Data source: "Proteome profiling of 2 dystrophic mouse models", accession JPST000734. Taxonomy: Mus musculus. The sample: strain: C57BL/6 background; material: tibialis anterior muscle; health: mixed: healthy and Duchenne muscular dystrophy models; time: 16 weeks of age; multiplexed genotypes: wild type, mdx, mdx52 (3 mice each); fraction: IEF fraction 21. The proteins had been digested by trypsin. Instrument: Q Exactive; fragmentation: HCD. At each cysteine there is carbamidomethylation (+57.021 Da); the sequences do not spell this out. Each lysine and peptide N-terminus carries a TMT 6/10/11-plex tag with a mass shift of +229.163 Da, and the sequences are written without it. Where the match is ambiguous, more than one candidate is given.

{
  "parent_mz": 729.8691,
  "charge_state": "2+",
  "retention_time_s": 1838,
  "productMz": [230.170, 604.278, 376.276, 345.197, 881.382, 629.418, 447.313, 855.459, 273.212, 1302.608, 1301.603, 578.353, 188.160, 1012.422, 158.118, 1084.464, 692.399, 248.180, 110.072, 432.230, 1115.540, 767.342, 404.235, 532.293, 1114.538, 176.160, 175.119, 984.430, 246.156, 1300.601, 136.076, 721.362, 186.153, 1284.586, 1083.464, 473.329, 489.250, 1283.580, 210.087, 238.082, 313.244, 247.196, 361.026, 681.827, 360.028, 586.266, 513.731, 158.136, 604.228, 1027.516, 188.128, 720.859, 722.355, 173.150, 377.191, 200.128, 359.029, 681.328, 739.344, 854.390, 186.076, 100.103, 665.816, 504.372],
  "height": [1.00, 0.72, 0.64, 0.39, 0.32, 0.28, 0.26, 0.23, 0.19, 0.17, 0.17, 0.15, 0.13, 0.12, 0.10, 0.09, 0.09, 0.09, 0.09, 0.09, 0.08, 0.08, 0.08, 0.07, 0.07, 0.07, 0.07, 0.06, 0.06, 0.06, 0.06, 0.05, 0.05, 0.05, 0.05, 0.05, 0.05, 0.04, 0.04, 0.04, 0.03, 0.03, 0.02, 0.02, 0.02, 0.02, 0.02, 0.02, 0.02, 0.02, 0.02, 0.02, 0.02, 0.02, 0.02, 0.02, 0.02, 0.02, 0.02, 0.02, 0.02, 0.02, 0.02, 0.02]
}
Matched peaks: y(1) = 376.276; y(2) = 447.313; y(3) = 578.353; y(4) = 692.399; y(5) = 855.459; y(7) = 1027.516; y(8) = 1114.538; b(1) = 345.197; b(2) = 432.230; b(3) = 489.250; b(4) = 604.278; b(5) = 767.342; b(6) = 881.382; b(7) = 1012.422; b(8) = 1083.464; b(4)-H2O = 586.266; a(2) = 404.235; a(5) = 739.344; a(7) = 984.430; parent-H2O²⁺ = 720.859; parent-NH3²⁺ = 721.362; imm Y = 136.076; tag ion = 230.170; y(8)+i = 1115.540
Best match: DSGDYNMAK
Match confidence: very high
Monoisotopic mass: 1457.7226 Da
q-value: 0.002
Peptide ends: one end was not made by the enzyme
Residues the ladder does not order: none